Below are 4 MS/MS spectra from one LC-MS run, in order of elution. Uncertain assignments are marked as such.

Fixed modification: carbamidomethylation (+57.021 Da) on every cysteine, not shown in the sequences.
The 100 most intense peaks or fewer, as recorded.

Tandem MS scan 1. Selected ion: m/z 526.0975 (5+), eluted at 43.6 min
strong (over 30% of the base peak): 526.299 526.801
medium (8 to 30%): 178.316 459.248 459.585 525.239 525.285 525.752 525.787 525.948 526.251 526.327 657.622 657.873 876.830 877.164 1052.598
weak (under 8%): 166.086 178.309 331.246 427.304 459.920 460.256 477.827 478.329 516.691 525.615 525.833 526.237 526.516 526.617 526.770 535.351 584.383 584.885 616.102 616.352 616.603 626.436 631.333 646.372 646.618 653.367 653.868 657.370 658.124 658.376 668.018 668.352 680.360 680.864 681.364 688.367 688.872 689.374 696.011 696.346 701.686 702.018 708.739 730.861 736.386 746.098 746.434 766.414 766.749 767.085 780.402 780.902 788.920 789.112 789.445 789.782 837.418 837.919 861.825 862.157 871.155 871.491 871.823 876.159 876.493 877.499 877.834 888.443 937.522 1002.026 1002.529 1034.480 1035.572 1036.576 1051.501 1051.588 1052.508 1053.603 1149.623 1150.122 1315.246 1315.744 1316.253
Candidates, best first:
1. KKGVPVKVTNVKDGTTHQTSLELF (confidence 99%)
Modified residues: none; Theoretical neutral mass: 2625.4490 Da; Matched intensity: 16%; Neutral mass: 2625.451 Da
Fragment matches: 166.086 = y1 | 331.246 = c3 | 427.304 = c8^2 | 477.827 = c9^2 | 478.329 = c9^2 iso1 | 584.383 = c11^2 | 584.885 = c11^2 iso1 | 626.436 = c6 | 657.370 = prec^4 | 668.018 = z18^3 | 668.352 = z18^3 iso1 | 730.861 = z13^2 | 746.098 = c21^3 | 746.434 = c21^3 iso1 | 766.414 = z21^3 | 766.749 = z21^3 iso1 | 767.085 = z21^3 iso2 | 780.402 = z14^2 | 780.902 = z14^2 iso1 | 789.112 = c22^3 | 789.445 = c22^3 iso1 | 789.782 = c22^3 iso2 | 837.418 = z15^2 | 837.919 = z15^2 iso1 | 876.159 = prec^3 | 876.493 = prec^3 iso1 | 876.830 = prec^3 iso2 | 877.164 = prec^3 iso3

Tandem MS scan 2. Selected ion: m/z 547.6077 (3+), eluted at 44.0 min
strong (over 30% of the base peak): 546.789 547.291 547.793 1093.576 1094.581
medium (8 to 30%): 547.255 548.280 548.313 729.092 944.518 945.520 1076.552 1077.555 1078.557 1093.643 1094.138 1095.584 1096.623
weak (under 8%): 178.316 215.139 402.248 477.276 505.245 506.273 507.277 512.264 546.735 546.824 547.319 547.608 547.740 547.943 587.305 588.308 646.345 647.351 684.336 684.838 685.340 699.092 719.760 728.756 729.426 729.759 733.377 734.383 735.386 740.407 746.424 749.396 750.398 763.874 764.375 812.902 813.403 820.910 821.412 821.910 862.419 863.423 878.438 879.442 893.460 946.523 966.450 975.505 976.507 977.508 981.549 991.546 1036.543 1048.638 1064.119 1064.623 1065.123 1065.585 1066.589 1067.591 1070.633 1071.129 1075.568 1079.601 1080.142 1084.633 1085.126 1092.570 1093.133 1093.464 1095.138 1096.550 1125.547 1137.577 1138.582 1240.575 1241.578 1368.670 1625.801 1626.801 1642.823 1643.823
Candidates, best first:
1. SVM(+15.99)PGLKM(+15.99)TMDKTGL (confidence 90%)
Modified residues: oxidation on M3 and oxidation on M8; Theoretical neutral mass: 1639.7983 Da; Matched intensity: 8%; Neutral mass: 1639.801 Da
Fragment matches: 402.248 = z4 | 505.245 = c5 | 547.608 = prec^3 | 547.943 = prec^3 iso1 | 548.280 = prec^3 iso2 | 684.838 = c12^2 | 685.340 = c12^2 iso1 | 746.424 = c7 | 763.874 = c14^2 | 764.375 = c14^2 iso1 | 820.910 = prec^2 | 821.412 = prec^2 iso1 | 821.910 = prec^2 iso2 | 893.460 = c8 | 1125.547 = c10 | 1137.577 = z10 | 1138.582 = z10+H | 1240.575 = c11 | 1241.578 = c11 iso1 | 1368.670 = c12

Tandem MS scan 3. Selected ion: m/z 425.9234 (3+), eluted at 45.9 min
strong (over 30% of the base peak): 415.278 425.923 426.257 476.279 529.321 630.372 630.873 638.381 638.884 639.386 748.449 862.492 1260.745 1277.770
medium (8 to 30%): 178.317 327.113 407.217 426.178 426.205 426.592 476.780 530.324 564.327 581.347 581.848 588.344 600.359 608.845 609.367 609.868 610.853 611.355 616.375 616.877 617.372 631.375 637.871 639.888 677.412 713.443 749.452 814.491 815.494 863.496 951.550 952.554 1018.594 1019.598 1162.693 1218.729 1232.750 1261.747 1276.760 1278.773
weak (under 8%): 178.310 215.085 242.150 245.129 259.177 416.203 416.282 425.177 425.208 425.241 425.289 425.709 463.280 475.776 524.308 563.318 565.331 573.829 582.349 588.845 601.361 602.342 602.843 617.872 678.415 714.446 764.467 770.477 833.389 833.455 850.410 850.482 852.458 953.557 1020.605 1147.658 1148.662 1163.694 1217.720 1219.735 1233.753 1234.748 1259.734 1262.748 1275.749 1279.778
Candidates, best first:
1. LQRNAITHLPL (confidence 99%)
Modified residues: none; Theoretical neutral mass: 1274.7459 Da; Matched intensity: 48%; Neutral mass: 1274.748 Da
Fragment matches: 242.150 = b2 | 259.177 = c2 | 415.278 = c3 | 416.282 = c3 iso1 | 425.923 = prec^3 | 426.257 = prec^3 iso1 | 426.592 = prec^3 iso2 | 463.280 = z4 | 476.279 = c8^2 | 476.780 = c8^2 iso1 | 524.308 = b9^2 | 529.321 = c4 | 530.324 = c4 iso1 | 564.327 = z5 | 565.331 = z5+H | 573.829 = z10^2 | 581.347 = c10^2 | 581.848 = c10^2 iso1 | 582.349 = c10^2 iso2 | 600.359 = c5 | 601.361 = c5 iso1 | 638.381 = prec^2 | 677.412 = z6 | 678.415 = z6+H | 713.443 = c6 | 714.446 = c6 iso1 | 748.449 = z7 | 749.452 = z7+H | 764.467 = y7 | 814.491 = c7 | 815.494 = c7 iso1 | 862.492 = z8 | 863.496 = z8+H | 951.550 = c8 | 952.554 = c8 iso1 | 953.557 = c8 iso2 | 1018.594 = z9 | 1019.598 = z9+H | 1020.605 = z9+H iso1 | 1147.658 = z10+H | 1148.662 = z10+H iso1 | 1275.749 = prec

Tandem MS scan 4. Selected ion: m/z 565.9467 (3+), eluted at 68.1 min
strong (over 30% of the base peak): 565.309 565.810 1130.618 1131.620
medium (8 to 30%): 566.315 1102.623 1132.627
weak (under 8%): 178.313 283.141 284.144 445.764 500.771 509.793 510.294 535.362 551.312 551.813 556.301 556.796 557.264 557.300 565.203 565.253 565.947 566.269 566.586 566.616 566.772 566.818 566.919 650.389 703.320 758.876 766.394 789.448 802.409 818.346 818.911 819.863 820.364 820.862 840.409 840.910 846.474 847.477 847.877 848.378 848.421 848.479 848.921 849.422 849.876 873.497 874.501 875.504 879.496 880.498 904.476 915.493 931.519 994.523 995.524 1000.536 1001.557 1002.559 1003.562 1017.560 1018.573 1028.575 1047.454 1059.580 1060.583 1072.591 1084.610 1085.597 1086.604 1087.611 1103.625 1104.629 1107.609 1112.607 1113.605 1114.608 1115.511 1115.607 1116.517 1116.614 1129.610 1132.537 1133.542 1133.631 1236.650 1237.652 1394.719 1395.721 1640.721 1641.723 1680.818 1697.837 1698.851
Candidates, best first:
1. YLKIDTQDIEASHY (confidence 60%)
Neutral mass: 1694.818 Da
Fragment matches: 535.362 = c4 | 565.947 = prec^3 | 650.389 = c5 | 703.320 = z6 | 758.876 = z13^2 | 766.394 = c13^2 | 818.346 = z7 | 879.496 = c7 | 880.498 = c7 iso1 | 994.523 = c8 | 995.524 = c8 iso1 | 1047.454 = z9 | 1107.609 = c9 | 1236.650 = c10 | 1237.652 = c10 iso1 | 1394.719 = c12 | 1395.721 = c12 iso1

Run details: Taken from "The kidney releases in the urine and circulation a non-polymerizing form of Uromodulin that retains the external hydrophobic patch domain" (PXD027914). Sampled organism(s): Homo sapiens. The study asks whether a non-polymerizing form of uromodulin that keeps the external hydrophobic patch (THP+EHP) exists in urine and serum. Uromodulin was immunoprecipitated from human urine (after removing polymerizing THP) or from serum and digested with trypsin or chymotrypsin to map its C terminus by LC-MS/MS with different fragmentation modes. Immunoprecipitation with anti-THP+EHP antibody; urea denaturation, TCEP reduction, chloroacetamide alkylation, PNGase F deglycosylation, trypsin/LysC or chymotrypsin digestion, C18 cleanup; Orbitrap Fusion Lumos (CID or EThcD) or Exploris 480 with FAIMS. Sample details: method: Orbitrap Fusion Lumos, chymotrypsin digest, EThcD. The proteins had been digested by chymotrypsin. Fragment ions were generated by EThcD.